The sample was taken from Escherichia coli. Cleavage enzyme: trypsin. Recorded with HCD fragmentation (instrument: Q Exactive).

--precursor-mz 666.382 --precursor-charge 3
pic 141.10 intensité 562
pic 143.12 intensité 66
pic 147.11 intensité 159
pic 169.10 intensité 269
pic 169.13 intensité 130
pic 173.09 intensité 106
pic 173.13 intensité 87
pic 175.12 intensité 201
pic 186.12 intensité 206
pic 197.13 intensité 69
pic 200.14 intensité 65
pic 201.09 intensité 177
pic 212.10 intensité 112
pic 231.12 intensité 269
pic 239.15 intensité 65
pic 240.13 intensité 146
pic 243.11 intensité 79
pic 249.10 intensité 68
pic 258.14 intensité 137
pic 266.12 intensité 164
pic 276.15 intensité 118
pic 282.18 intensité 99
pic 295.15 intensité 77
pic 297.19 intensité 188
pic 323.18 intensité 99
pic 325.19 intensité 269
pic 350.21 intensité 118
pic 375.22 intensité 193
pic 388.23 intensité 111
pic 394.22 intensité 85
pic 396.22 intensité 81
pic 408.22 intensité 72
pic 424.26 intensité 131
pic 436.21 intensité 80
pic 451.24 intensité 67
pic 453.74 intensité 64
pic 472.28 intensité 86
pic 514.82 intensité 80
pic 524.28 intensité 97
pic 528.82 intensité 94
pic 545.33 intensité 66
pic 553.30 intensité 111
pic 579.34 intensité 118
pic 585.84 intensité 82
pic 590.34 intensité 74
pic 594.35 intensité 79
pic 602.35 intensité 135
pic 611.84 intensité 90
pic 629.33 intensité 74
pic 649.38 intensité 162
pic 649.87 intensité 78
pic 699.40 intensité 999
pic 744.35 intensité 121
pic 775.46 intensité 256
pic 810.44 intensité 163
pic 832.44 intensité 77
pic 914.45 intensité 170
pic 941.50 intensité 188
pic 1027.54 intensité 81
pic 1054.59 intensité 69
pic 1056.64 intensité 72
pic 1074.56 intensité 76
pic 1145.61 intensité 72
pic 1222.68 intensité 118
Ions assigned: y1 +K 147.11, y2 +E 276.15, y3 +V 375.22, y5 +GI 545.33, y6 +G 602.35, y7 +P 699.40, y7^2 350.21, y9 +NQ 941.50, y10 +L 1054.59, y12 +PA 1222.68, y12^2 611.84, b1 +[+57.0215]-K 186.12, b2 +H 323.18, b3 +Q 451.24, b4 +K 579.34, b6 +PV 775.46, b6^2 388.23, b8^2 +PA 472.28, b9 +L 1056.64, b9^2 528.82, b10^2 +N 585.84, b11^2 +Q 649.87, y2-H2O 258.14, y8-NH3 810.44, internal PA-CO 141.10, internal PA 169.10, internal PV-CO 169.13, internal PV 197.13, internal PGG 212.10, internal NQ 243.11, internal HQ 266.12, internal PAL 282.18, internal PGGI 325.19, internal HQK 394.22, internal PGGIV 424.26, internal PALNQ 524.28, internal PGGIVE 553.30
Candidate peptides: {"[+57.0215]-KHQKPVPALNQPGGIVEK": 0.75, "K[+57.0215]HQKPVPALNQPGGIVEK": 0.10}
The peaks do not settle the modification site.
Protein: Large ribosomal subunit protein uL24 (rplX, P60625)
Protein positions: 44-61
Protein's organism: Escherichia coli
Measured neutral mass: 1996.124 Da